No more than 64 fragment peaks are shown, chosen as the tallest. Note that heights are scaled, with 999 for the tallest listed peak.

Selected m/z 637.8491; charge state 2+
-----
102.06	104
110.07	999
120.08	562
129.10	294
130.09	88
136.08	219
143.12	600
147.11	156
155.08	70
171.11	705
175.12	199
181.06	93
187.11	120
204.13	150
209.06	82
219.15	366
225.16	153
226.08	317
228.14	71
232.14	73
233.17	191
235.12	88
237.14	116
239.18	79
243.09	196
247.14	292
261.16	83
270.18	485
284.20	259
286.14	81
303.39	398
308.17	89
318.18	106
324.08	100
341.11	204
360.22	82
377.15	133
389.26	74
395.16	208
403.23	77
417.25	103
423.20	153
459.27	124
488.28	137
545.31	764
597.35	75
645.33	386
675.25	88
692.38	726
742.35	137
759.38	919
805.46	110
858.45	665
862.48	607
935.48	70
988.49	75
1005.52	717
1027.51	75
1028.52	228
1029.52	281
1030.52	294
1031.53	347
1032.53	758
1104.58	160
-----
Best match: GIVFVNGENLGR
Confidence: very high
Elemental formula: C56H91N17O17
Calculated mass: 1273.6779 Da
Share of listed intensity explained: 36%
Backbone bonds with an ion: 8 of 11
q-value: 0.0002
Protein: Beta-galactosidase (Ect3, Q9VGE7)
Protein positions: 574-585
Measured neutral mass: 1273.684 Da
Assigned peaks:
| m/z | ion |
|---|---|
| 759.38 | y7 |
| 1005.52 | y9 |
| 171.11 | b2 |
| 858.45 | y8 |
| 143.12 | a2 |
| 120.08 | imm F |
| 270.18 | b3 |
| 645.33 | y6 |
| 175.12 | y1 |
| 1104.58 | y10 |
| 742.35 | y7-NH3 |
| 459.27 | y4 |
| 102.06 | imm E |
| 417.25 | b4 |
| 988.49 | y9-NH3 |
| 389.26 | a4 |
| 232.14 | y2 |

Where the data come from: Organism: Drosophila melanogaster. Digestion of the proteins employed trypsin. Dissociation method: HCD.